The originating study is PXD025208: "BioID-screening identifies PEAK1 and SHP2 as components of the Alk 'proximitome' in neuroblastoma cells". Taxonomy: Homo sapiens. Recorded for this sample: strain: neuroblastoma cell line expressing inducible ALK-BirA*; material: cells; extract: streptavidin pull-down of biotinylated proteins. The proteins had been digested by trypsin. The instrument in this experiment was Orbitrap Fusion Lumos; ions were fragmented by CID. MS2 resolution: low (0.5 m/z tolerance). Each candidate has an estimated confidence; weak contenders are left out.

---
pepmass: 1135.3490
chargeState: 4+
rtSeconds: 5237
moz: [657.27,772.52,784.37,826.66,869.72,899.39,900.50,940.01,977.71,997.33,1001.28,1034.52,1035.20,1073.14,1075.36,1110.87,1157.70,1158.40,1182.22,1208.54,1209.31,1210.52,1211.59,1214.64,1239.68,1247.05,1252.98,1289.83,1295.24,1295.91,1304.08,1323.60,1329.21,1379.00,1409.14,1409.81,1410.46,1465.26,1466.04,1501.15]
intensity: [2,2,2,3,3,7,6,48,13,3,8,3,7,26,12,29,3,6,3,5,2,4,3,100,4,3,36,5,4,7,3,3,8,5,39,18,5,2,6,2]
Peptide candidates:
1. IEYC[Methylthio]TQDPDVINTALPIEYGPLVEEEEK[TMTpro]VPVRPK[TMTpro] (prob. 90%)
PTMs: methylthio (MMTS) blocking on C4, a TMTpro tag on K28 and a TMTpro tag on K34
Molecular formula: C191[13C]14H327N43[15N]4O63S2
Theoretical neutral mass: 4537.3621 Da
Protein: ALK tyrosine kinase receptor (ALK, Q9UM73)
Residues: 1383-1416
Observed mass: 4537.367 Da
Ions assigned:
784.37 b6
899.39 b7
940.01 y19+++
977.71 y20+++
1157.70 y15++
1210.52 b10
1211.59 b10 13C
1323.60 b11
1409.14 y19++
1409.81 a12
1501.15 y21++